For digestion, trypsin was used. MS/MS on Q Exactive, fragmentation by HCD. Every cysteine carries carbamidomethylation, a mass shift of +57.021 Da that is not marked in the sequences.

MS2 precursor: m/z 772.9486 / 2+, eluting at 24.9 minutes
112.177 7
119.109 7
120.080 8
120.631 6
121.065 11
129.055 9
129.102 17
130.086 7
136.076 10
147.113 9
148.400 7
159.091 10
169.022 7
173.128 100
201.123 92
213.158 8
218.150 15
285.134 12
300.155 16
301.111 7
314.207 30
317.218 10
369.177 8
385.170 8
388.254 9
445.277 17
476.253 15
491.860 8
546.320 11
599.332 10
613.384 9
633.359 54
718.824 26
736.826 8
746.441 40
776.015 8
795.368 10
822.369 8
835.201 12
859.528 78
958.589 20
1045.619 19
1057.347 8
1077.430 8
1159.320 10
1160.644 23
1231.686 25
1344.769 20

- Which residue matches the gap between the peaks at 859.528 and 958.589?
  Gap of 99.061 observed, consistent with residue mass 99.068 for valine (V).

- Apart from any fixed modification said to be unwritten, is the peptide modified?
  None to report.

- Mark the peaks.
  147.113 (y1), 218.150 (y2), 317.218 (y3), 388.254 (y4), 445.277 (y5), 546.320 (y6), 633.359 (y7), 746.441 (y8), 859.528 (y9), 958.589 (y10), 1045.619 (y11), 1160.644 (y12), 1231.686 (y13), 1344.769 (y14), 201.123 (b2), 314.207 (b3), 129.102 (y1-H2O), 130.086 (y1-NH3), 173.128 (a2), 213.158 (internal VL), 300.155 (internal LAD)

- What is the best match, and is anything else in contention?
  {"TVLADSVIISTGAVAK": "99%"}

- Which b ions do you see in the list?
  b2 and b3.